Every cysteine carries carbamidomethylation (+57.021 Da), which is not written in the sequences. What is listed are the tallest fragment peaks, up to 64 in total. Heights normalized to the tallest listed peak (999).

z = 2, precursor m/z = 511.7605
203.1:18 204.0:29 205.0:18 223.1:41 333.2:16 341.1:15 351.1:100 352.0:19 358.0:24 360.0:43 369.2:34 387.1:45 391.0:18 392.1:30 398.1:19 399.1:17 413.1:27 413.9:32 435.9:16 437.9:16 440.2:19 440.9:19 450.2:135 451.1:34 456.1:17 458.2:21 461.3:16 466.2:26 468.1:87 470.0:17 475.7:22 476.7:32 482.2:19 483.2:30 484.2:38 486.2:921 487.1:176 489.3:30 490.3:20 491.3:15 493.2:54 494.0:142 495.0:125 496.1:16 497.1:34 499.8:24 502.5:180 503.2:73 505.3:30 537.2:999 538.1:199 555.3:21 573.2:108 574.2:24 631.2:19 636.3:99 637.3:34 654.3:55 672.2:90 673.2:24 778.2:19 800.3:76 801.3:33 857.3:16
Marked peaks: 223.1 -> y(2); 351.1 -> y(3); 450.2 -> y(4); 537.2 -> y(5); 636.3 -> y(6); 387.1 -> b(4); 486.2 -> b(5); 573.2 -> b(6); 672.2 -> b(7); 800.3 -> b(8); 369.2 -> b(4)-H2O; 468.1 -> b(5)-H2O; 555.3 -> b(6)-H2O; 654.3 -> b(7)-H2O; 458.2 -> a(5); 502.5 -> prec-H2O++; 352.0 -> y(3) iso1; 451.1 -> y(4) iso1; 487.1 -> b(5) iso1; 538.1 -> y(5) iso1; 574.2 -> b(6) iso1; 637.3 -> y(6) iso1; 673.2 -> b(7) iso1; 801.3 -> b(8) iso1
Proposed peptides: {"DGTIVSVQGF": "99%"}
PTMs: none
Calculated monoisotopic mass: 1021.5080 Da
Share of listed intensity explained: 75%
Bond coverage: 5 of 9
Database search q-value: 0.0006
From protein: Bifunctional protein PutA (putA, P09546)
Residues: 1276-1285
Neutral mass: 1021.506 Da
Residues whose order the peaks leave open: D1-I4, G9-F10

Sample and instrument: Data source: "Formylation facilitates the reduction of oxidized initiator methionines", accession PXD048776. Sample source (organism): Escherichia coli. Sample details: method: C18 nanoLC, Orbitrap Fusion Lumos, positive mode, DDA CID. Protease for the digest: trypsin. Acquired with CID fragmentation. Fragment masses are of low resolution, good to about 0.5 m/z.